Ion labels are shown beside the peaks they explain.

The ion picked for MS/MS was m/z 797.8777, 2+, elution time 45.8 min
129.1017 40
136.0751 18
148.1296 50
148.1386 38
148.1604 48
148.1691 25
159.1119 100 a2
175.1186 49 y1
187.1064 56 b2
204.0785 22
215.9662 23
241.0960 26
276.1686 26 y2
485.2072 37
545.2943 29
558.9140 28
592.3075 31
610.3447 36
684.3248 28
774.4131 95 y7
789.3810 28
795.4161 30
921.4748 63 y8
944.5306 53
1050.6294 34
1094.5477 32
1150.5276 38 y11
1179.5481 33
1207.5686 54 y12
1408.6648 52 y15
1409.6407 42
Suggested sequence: SVGGSGGGS[Formyl]FGDNLVTR
Confidence in the match: 40%

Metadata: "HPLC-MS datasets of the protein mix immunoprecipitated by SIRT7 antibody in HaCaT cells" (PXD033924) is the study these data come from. The sample was obtained from Homo sapiens. Experimental condition: strain: HaCaT; material: keratinocyte cell lysate; medium: DMEM with 10% fetal bovine serum. The proteins had been digested by trypsin. How were the spectra acquired? On Orbitrap Fusion, using HCD.